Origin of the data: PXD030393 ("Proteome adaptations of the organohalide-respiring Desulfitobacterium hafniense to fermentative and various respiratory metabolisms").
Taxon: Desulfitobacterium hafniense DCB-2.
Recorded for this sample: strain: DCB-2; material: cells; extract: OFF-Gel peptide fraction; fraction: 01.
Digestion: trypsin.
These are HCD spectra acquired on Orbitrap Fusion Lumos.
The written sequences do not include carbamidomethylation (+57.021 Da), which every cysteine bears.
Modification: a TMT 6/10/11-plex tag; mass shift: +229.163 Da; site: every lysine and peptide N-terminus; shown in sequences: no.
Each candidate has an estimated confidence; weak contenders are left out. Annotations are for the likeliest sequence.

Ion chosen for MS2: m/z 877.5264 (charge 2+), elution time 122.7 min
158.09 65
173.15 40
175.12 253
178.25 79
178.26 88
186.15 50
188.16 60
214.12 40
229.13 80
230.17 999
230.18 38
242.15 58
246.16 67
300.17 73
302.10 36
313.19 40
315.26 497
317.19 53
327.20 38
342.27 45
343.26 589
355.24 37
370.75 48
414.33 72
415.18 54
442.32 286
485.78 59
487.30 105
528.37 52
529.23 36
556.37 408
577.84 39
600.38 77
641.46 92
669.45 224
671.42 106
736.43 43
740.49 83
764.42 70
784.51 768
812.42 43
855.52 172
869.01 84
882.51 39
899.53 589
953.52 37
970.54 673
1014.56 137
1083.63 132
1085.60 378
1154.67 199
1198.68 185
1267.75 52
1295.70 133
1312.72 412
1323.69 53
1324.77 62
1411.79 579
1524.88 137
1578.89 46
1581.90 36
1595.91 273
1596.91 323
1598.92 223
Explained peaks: 175.12 y1+ +R, 246.16 y2+ +A, 317.19 y3+ +A, 487.30 y5+ +GL, 600.38 y6+ +L, 671.42 y7+ +A, 784.51 y8+ +I, 899.53 y9+ +D, 1014.56 y10+ +D, 1085.60 y11+ +A, 1198.68 y12+ +L, 1312.72 y13+ +N, 1411.79 y14+ +V, 343.26 b1+ +I, 442.32 b2+ +V, 556.37 b3+ +N, 669.45 b4+ +L, 740.49 b5+ +A, 855.52 b6+ +D, 970.54 b7+ +D, 1083.63 b8+ +I, 1154.67 b9+ +A, 1267.75 b10+ +L, 1324.77 b11+ +G, 158.09 y1-NH3+, 229.13 y2-NH3+, 300.17 y3-NH3+, 882.51 y9-NH3+, 1295.70 y13-NH3+, 953.52 b7-NH3+, 315.26 a1+, 414.33 a2+, 528.37 a3+, 641.46 a4+, 869.01 precursor-NH3++, 214.12 int. VN, 242.15 int. ALG, 302.10 int. ADD, 313.19 int. GLAA, 327.20 int. VNL, 355.24 int. IALG, 415.18 int. LADD, 230.17 cleaved tag
Best hit: IVNLADDIALGLAAR (confidence 99%)
Mods: only the fixed ones; Precursor mass error: +4.7 ppm; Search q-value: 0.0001; Protein match: Cell divisionFtsK/SpoIIIE (Dhaf_2954, B8FYQ4); Taxon: Desulfitobacterium hafniense; Measured neutral mass: 1753.038 Da